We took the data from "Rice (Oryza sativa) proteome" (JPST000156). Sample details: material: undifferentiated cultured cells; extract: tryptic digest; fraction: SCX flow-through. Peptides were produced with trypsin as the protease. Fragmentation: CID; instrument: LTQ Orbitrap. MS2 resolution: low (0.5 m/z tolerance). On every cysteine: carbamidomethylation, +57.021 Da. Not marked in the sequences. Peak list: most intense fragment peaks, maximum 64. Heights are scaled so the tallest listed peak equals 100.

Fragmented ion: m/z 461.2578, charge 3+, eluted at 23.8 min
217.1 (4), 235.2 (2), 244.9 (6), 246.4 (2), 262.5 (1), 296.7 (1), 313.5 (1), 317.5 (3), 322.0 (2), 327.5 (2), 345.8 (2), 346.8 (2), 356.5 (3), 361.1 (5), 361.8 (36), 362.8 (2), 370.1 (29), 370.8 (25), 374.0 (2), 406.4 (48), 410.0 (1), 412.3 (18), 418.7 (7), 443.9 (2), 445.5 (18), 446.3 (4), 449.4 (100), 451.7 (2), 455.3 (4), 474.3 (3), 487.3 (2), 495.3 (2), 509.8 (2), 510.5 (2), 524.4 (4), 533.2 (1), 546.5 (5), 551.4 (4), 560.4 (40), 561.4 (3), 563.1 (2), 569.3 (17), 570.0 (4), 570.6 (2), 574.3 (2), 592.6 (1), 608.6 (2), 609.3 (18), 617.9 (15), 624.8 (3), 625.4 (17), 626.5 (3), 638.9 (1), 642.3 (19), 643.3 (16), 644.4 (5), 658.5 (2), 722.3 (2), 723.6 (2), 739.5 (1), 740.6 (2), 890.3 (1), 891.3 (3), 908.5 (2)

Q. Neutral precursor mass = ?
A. 1380.752 Da; that is (m/z − 1.00728) times 3.

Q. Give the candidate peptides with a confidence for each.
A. FPTKPAPPTQAAR - 99%

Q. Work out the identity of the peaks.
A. 217.1 = a2; 370.1 = b7++; 370.8 = y7++; 406.4 = y8++; 412.3 = y12+++; 418.7 = b8++; 445.5 = y4 or y9-H2O++; 474.3 = b4; 546.5 = y5; 569.3 = y11++ or b11++; 609.3 = y12-NH3++ or y12-H2O++; 617.9 = y12++; 625.4 = y6-H2O or b6-NH3; 642.3 = b6; 908.5 = y9

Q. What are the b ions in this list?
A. b4, b6, b7 and b8.

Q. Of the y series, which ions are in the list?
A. y5, y7, y8, y9 and y12.

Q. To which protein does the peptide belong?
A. Os01g0721900 protein (P0690B02.26-1, A0A0P0V7J8), residues 58 to 70.